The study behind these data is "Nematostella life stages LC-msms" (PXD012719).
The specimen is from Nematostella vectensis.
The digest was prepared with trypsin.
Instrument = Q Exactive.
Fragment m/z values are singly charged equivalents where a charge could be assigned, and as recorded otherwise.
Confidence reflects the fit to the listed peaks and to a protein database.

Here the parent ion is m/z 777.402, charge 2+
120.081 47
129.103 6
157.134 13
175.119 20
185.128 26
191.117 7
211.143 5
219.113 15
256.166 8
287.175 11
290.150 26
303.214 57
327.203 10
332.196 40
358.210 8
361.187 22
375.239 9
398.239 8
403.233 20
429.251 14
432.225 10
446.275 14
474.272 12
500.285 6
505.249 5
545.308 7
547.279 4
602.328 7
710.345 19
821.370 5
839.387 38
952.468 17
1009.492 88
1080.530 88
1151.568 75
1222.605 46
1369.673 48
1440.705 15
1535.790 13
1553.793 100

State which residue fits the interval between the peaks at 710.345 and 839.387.
That is a gap of 129.042, so it matches glutamate (E) (residue mass 129.043).

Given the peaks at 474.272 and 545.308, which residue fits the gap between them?
The peaks are 71.036 apart, matching alanine (A) with residue mass 71.037.

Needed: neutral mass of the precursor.
(m/z − 1.00728) × 2 = 1552.789 Da.

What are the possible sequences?
- LAFAAAGIEYEDKR (confidence 0.99)

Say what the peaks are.
120.081: imm. F
157.134: a2
175.119: y1
185.128: b2
191.117: internal AF-CO
219.113: internal AF
290.150: internal AFA
303.214: y2
332.196: b3
361.187: internal AFAA
375.239: a4
403.233: b4
446.275: a5
474.272: b5
505.249: y8^2
545.308: b6
547.279: y4
602.328: b7
710.345: y5
821.370: y6-H2O
839.387: y6
952.468: y7
1009.492: y8
1080.530: y9
1151.568: y10
1222.605: y11
1369.673: y12
1440.705: y13
1553.793: prec

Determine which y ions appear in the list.
y1, y2, y4, y5, y6, y7, y8, y9, y10, y11, y12 and y13.